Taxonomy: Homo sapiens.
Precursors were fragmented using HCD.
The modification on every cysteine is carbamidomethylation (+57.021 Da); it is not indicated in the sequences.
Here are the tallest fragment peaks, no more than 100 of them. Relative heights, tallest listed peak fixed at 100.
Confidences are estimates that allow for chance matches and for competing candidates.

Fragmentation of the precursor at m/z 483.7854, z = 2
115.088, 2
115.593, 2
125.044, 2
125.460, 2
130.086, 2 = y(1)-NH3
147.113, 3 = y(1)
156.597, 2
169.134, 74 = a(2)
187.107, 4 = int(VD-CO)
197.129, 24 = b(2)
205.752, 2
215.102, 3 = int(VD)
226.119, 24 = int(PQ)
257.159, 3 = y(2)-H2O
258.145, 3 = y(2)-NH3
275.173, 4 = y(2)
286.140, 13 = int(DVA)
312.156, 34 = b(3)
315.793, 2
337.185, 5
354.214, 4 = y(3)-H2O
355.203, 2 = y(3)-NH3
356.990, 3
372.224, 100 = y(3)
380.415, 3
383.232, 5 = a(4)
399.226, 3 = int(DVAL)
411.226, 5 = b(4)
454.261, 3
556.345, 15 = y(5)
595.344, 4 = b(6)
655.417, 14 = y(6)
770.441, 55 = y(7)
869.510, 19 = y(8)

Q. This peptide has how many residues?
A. Residues: 9.

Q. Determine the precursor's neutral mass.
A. Result 965.556 Da; calc: (m/z − 1.00728) × 2.

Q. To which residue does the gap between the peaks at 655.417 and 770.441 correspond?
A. Gap of 115.024 observed, consistent with residue mass 115.027 for aspartate (D).

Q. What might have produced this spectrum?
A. PVDVALPQK (firm)